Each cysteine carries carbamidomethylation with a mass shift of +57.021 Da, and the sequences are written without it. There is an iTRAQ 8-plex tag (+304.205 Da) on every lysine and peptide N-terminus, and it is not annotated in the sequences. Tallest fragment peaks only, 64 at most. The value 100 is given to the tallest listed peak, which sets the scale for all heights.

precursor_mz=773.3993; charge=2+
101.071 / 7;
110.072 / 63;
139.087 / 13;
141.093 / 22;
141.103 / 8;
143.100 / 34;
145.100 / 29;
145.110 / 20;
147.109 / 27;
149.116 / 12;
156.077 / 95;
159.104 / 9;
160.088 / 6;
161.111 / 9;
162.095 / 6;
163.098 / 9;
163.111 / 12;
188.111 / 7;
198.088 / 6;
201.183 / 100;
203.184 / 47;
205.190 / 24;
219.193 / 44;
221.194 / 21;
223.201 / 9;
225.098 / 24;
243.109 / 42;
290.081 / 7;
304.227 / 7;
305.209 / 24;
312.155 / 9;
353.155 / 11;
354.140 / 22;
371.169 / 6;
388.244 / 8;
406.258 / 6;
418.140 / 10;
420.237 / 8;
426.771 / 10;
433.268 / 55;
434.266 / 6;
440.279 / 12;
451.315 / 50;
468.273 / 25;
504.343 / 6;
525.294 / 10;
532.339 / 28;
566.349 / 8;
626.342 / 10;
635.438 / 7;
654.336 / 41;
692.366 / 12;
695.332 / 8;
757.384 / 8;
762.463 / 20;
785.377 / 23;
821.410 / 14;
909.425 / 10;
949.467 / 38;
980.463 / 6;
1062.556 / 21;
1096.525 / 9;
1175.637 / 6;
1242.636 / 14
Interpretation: QVCEQLIQSH
Posterior probability: 99%
Next best: none close
Elemental formula: C58[13C]7H108N19[15N]O21S
Mass error: -5.4 ppm
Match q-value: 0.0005
Taxon: Homo sapiens
Neutral mass: 1544.784 Da
Specificity: one end was not made by the enzyme
Order not fixed by the main ion series: none
Fragment matches:
101.071 / 7 (immonium Q);
110.072 / 63 (immonium H);
139.087 / 13 (unknown);
141.093 / 22 (unknown);
141.103 / 8 (unknown);
143.100 / 34 (unknown);
145.100 / 29 (unknown);
145.110 / 20 (unknown);
147.109 / 27 (unknown);
149.116 / 12 (unknown);
156.077 / 95 (y1);
159.104 / 9 (unknown);
160.088 / 6 (unknown);
161.111 / 9 (unknown);
162.095 / 6 (unknown);
163.098 / 9 (unknown);
163.111 / 12 (unknown);
188.111 / 7 (unknown);
198.088 / 6 (unknown);
201.183 / 100 (unknown);
203.184 / 47 (unknown);
205.190 / 24 (unknown);
219.193 / 44 (unknown);
221.194 / 21 (unknown);
223.201 / 9 (unknown);
225.098 / 24 (y2-H2O);
243.109 / 42 (y2);
290.081 / 7 (unknown);
304.227 / 7 (unknown);
305.209 / 24 (unknown);
312.155 / 9 (unknown);
353.155 / 11 (y3-H2O);
354.140 / 22 (y3-NH3);
371.169 / 6 (y3);
388.244 / 8 (unknown);
406.258 / 6 (unknown);
418.140 / 10 (int(CEQ));
420.237 / 8 (unknown);
426.771 / 10 (unknown);
433.268 / 55 (b1);
434.266 / 6 (unknown);
440.279 / 12 (unknown);
451.315 / 50 (unknown);
468.273 / 25 (unknown);
504.343 / 6 (a2);
525.294 / 10 (unknown);
532.339 / 28 (b2);
566.349 / 8 (unknown);
626.342 / 10 (unknown);
635.438 / 7 (unknown);
654.336 / 41 (unknown);
692.366 / 12 (b3);
695.332 / 8 (unknown);
757.384 / 8 (unknown);
762.463 / 20 (unknown);
785.377 / 23 (unknown);
821.410 / 14 (b4);
909.425 / 10 (unknown);
949.467 / 38 (b5);
980.463 / 6 (unknown);
1062.556 / 21 (b6);
1096.525 / 9 (unknown);
1175.637 / 6 (b7);
1242.636 / 14 (unknown)

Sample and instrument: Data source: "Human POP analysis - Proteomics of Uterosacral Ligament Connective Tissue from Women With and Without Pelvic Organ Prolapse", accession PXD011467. Species of origin: Homo sapiens. Sample conditions: material: uterosacral ligament connective tissue. Digest: trypsin. Recorded on Q Exactive.